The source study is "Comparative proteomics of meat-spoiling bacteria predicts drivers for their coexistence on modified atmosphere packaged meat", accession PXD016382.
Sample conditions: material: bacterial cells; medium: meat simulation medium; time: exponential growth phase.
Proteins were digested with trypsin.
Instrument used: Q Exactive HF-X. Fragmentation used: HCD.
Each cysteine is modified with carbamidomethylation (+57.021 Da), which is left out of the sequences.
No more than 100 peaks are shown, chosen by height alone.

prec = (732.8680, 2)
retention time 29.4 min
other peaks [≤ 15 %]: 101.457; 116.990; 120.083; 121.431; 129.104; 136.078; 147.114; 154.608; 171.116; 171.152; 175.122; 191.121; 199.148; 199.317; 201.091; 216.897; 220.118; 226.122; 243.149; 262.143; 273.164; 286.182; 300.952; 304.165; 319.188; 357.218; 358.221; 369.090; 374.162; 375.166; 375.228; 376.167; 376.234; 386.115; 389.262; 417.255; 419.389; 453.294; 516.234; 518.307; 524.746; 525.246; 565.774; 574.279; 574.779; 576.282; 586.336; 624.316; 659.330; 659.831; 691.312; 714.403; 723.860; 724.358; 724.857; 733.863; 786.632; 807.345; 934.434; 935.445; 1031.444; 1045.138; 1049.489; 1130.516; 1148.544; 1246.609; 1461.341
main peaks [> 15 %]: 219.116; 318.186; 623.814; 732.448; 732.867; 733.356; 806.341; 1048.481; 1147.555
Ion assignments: {"120.08": "imm(F)", "171.12": "internal AV", "171.15": "internal VV-CO", "175.12": "y1", "191.12": "a2", "199.15": "internal VV", "219.12": "b2", "220.12": "b2 13C", "243.15": "internal NK", "304.17": "y2", "318.19": "b3", "319.19": "b3 13C", "389.26": "a4", "417.26": "b4", "516.23": "y9-NH3++", "524.75": "y9++", "525.25": "y9++ 13C", "574.28": "y10++", "574.78": "y10++ 13C", "576.28": "y5", "623.81": "y11++", "624.32": "y11++ 13C", "659.33": "y12++", "659.83": "y12++ 13C", "691.31": "y6", "723.86": "parent-H2O++", "724.36": "parent-NH3++", "724.86": "parent-NH3++ 13C", "732.87": "parent++", "806.34": "y7", "807.35": "y7 13C", "934.43": "y8", "935.45": "y8 13C", "1031.44": "y9-NH3", "1048.48": "y9", "1049.49": "y9 13C", "1130.52": "y10-NH3", "1147.56": "y10", "1246.61": "y11"}
Peptide: FAVVNKDDNASER
Assignment confidence: 99%
Monoisotopic mass: 1463.7005 Da; Mass error: +14.3 ppm; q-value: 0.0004; Protein match: UDP-N-acetylmuramoyl-L-alanyl-D-glutamate--2,6-diaminopimelate ligase (murE, A0A1D2LWG4); Location: 235-247; Order taken from the database: N9-S11